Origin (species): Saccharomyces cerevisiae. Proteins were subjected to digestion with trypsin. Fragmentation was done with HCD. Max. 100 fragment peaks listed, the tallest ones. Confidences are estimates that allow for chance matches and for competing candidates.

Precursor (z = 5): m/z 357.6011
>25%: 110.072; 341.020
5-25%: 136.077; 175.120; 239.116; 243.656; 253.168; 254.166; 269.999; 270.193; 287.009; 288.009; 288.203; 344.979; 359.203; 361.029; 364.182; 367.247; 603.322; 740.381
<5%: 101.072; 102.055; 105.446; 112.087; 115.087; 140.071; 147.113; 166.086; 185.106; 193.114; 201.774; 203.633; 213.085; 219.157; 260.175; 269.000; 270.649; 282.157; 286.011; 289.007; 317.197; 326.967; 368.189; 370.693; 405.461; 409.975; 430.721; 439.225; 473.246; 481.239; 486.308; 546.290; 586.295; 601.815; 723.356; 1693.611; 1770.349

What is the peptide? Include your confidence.
IRPPTQLTHHSNNLR
Match confidence: 0.99
Lower-ranked matches: nothing close

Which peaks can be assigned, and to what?
  110.072 Imm-H
  175.120 y1
  253.168 b2-17
  288.203 y2
  270.193 b2
  740.381 y6
  603.322 y5
  367.247 b3
  112.087 Imm-R-17
  586.295 y5-17
  723.356 y6-17
  546.290 y9(2+)
  481.239 y8-17(2+)
  101.072 Imm-Q
  439.225 y7(2+)
  473.246 y12(3+)
  370.693 y6(2+)
  193.114 y3-17(2+)

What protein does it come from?
Large ribosomal subunit protein uL29m (MRPL4, P36517), residues 34 to 48.

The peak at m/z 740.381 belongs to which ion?
At m/z 740.381: y6, corresponding to the last 6 residues (HSNNLR), charge 1+.

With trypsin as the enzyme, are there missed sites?
Missed cleavages: none.

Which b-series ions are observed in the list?
b2 and b3.